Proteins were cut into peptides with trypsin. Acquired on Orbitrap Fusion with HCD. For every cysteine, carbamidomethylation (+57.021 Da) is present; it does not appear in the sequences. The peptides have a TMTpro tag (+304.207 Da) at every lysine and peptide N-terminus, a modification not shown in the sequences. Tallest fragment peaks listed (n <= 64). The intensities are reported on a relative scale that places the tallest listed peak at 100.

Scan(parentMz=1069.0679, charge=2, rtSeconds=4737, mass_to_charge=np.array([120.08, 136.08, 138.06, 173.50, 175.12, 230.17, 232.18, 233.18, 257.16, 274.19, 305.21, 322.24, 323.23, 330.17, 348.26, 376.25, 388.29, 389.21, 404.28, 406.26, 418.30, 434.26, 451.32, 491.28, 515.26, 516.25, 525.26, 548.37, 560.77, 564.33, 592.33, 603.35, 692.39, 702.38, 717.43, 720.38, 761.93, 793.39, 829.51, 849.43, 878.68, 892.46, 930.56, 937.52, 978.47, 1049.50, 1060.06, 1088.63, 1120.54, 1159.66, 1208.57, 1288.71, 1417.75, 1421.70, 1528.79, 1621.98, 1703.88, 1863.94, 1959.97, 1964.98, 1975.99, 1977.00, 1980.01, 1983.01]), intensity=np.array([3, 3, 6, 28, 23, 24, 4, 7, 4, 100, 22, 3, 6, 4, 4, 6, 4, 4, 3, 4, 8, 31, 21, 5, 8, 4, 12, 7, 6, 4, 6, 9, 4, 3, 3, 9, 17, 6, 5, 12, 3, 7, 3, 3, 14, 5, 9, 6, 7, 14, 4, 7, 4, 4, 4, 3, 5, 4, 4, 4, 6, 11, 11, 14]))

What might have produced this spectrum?
EGTQEEAASTLLLTDVR [very high, 99%]

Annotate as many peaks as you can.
{"175.12": "y1", "274.19": "y2", "389.21": "y3", "603.35": "y5", "829.51": "y7", "930.56": "y8", "1088.63": "y10", "1159.66": "y11", "1288.71": "y12", "1417.75": "y13", "1703.88": "y16", "434.26": "b1", "491.28": "b2", "592.33": "b3", "720.38": "b4", "849.43": "b5", "978.47": "b6", "1049.50": "b7", "1120.54": "b8", "1421.70": "b11", "1863.94": "b15", "257.16": "y2-NH3", "1528.79": "y14-NH3", "702.38": "b4-H2O", "406.26": "a1", "564.33": "a3", "692.39": "a4", "1060.06": "precursor-H2O^2+", "330.17": "internal-LTD", "305.21": "cleaved tag"}

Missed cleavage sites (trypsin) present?
It has none.

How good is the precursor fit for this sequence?
By calculation the m/z is 1069.0690, which means an error of -1.0 ppm.

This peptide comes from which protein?
GH3 domain containing (Ghdc, D3ZX06), residues 326 to 342.

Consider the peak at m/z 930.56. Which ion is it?
The ion y8 accounts for m/z 930.56: the last 8 residues (TLLLTDVR), charge 1+.